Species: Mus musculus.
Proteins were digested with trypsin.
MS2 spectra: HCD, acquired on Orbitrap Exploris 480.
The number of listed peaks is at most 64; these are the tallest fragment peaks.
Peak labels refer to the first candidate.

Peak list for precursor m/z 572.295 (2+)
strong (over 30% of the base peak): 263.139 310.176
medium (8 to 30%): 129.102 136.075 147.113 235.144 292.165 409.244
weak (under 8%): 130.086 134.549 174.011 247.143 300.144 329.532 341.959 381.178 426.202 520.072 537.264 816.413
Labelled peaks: y1 (147.113); y2 (310.176); y3 (409.244); y1-H2O (129.102); y1-NH3 (130.086); y2-H2O (292.165); b7-H2O (816.413); internal VY-CO (235.144); internal VY (263.139); immonium Y (136.075)
Possible identities:
1. KTSM(+15.99)RDVYK 90%
PTMs: oxidation on M4
Explained intensity: 92%
Bond coverage: 3 of 8
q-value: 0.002
Organism: Mus musculus
Observed mass: 1142.575 Da
Order not fixed by the main ion series: K1-D6